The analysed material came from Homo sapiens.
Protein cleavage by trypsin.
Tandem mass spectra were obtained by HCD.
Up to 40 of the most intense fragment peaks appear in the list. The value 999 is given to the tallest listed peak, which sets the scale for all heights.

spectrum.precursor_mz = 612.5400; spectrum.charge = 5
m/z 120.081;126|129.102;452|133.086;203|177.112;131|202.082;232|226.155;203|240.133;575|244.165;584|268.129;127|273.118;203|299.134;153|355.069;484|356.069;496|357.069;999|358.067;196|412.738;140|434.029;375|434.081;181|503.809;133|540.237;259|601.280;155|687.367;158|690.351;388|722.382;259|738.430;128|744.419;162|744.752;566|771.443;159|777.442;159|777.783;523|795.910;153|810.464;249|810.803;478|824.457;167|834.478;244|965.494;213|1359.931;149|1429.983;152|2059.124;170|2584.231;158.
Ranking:
1. EGVSNAAVVSAKLKLFAFGGTSVSHDKLPK isolated at M+1 (60%)
Matched peaks: 244.165 is y(2); 824.457 is y(7); 412.738 is y(7)(2+); 722.382 is y(14)(2+); 795.910 is y(15)(2+); 744.419 is y(21)(3+); 777.442 is y(22)(3+); 810.464 is y(23)(3+); 129.102 is y(1)-18; 226.155 is y(2)-18; 268.129 is b(3)-18; 540.237 is b(6)-18; 834.478 is b(17)-18(2+); 273.118 is int SNA; 120.081 is immonium F; 744.752 is y(21)(3+) M+1; 777.783 is y(22)(3+) M+1; 810.803 is y(23)(3+) M+1